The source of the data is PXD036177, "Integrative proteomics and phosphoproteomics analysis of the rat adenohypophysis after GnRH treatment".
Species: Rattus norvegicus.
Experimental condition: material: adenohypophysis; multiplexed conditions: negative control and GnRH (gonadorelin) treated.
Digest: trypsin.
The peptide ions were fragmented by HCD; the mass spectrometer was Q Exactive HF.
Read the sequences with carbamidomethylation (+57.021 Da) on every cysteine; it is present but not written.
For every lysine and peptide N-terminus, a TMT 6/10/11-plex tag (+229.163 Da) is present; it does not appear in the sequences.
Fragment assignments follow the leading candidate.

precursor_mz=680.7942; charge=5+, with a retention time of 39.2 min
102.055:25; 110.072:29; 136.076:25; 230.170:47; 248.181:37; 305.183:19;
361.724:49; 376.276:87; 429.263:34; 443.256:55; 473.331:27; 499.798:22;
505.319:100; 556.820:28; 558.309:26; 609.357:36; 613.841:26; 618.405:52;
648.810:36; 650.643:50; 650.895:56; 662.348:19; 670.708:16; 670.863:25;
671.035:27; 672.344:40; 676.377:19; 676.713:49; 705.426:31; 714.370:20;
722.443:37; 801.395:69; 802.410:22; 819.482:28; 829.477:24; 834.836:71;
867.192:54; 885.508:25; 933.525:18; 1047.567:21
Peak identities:
376.276  y1
505.319  y2
618.405  y3
834.836  y16+++
867.192  y17+++
429.263  b2
558.309  b3
801.395  b5
102.055  imm E
136.076  imm Y
230.170  whole tag
Hits:
1. QAENEPPSALKENKPYALNLEK - 90%
Chemical formula: C141[13C]16H255N33[15N]4O45 | Monoisotopic mass: 3398.9221 Da | Precursor error: +3.7 ppm | Intensity explained: 40% | Cleavages seen: 7 of 21 | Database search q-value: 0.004 | Precursor neutral mass: 3398.935 Da | Stretches of unproven order: Q1-A2, N4-E5, P7-N19